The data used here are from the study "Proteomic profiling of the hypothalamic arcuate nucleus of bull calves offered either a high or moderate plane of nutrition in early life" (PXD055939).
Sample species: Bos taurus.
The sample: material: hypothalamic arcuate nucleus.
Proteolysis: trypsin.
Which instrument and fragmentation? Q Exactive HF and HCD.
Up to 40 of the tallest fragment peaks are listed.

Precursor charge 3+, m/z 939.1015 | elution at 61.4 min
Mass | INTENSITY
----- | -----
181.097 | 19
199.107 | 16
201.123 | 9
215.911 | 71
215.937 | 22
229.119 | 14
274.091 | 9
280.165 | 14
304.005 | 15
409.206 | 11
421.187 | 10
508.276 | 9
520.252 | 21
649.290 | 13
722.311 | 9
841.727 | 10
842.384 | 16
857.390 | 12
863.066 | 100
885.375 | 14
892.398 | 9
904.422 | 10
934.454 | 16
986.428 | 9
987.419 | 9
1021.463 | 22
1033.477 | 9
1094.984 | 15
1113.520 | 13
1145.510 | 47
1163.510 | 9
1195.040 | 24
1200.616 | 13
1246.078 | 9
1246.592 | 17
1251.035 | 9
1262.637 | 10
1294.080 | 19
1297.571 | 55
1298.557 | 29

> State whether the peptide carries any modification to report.
Yes. Mods: oxidation on M7 and carbamidomethylation on C24.

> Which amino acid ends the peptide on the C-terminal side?
K, lysine.

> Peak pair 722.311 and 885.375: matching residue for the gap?
It works out to 163.064, which fits tyrosine (Y) (residue mass 163.063).

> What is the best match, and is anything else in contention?
1) IDPTVTM[Oxidation]MQVEEKPDVTYSDVGGC[Carbamidomethyl]K (prob. 85%)
2) IDPTVTMM[Oxidation]QVEEKPDVTYSDVGGC[Carbamidomethyl]K (prob. 15%)
These differ only in where the modification sits.

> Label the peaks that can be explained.
421.187 y4, 520.252 y5, 722.311 y7, 885.375 y8, 986.428 y9, 1297.571 y12, 649.290 y12^2+, 842.384 y15^2+, 1021.463 y18^2+, 1094.984 y19^2+, 1145.510 y20^2+, 1195.040 y21^2+, 1294.080 y23^2+, 863.066 y23^3+, 229.119 b2, 1033.477 b9, 409.206 b4-H2O, 508.276 b5-H2O, 857.390 b15-NH3^2+, 1246.078 b23-H2O^2+, 201.123 a2, 181.097 internal PT-H2O, 199.107 internal PT